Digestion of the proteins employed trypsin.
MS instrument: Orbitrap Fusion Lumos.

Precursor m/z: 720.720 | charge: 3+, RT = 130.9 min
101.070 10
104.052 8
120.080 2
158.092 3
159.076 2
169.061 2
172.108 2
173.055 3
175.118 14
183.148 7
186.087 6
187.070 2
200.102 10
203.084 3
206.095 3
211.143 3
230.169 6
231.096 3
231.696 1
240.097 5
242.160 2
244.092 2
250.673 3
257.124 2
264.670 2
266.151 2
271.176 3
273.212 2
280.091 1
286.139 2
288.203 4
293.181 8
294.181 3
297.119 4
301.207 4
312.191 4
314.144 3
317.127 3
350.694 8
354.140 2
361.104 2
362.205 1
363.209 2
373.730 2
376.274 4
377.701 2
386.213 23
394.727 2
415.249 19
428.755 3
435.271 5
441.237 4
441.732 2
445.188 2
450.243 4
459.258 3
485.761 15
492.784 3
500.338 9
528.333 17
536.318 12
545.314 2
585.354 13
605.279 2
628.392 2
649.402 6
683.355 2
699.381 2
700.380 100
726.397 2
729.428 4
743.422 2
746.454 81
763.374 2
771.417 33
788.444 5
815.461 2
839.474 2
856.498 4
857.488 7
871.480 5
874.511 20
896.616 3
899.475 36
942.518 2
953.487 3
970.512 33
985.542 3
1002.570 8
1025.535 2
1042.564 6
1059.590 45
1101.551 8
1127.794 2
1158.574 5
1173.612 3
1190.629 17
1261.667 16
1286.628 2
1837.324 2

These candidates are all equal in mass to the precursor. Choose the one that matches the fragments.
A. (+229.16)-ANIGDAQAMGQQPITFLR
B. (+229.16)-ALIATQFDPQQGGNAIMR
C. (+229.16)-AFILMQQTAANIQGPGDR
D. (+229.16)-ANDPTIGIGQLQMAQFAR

The answer is A. Totals of matched b and y ions: 23 for A, 2 for B, 2 for C and 3 for D.

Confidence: firm, 99%
Peak identities: 101.070 imm. Q; 104.052 imm. M; 120.080 imm. F; 158.092 y1-17; 159.076 DA-28 internal; 172.108 AQ-28 internal; 173.055 GD internal; 175.118 y1; 183.148 PI-28 internal; 186.087 GQ internal; 187.070 DA internal; 200.102 AQ internal; 203.084 AM internal; 211.143 PI internal; 230.169 whole tag; 244.092 GDA internal; 257.124 QQ internal; 271.176 y2-17; 273.212 a1; 286.139 IGD internal; 288.203 y2; 294.181 PIT-18 internal; 301.207 b1; 312.191 PIT internal; 314.144 GQQ internal; 317.127 MGQ internal; 362.205 ITF internal; 373.730 y6^2; 415.249 b2; 428.755 y7-18^2; 435.271 y3; 445.188 MGQQ internal; 459.258 PITF internal; 492.784 y8-18^2; 500.338 a3; 528.333 b3; 536.318 y4; 585.354 b4; 649.402 y5; 683.355 b5-17; 700.380 b5; 729.428 y6-17; 743.422 a6; 746.454 y6; 771.417 b6; 856.498 y7-18; 857.488 y7-17; 871.480 a7; 874.511 y7; 899.475 b7; 942.518 a8; 953.487 b8-17; 970.512 b8; 985.542 y8-17; 1002.570 y8; 1042.564 y9-17; 1059.590 y9; 1101.551 b9; 1158.574 b10; 1173.612 y10-17; 1190.629 y10; 1261.667 y11; 1286.628 b11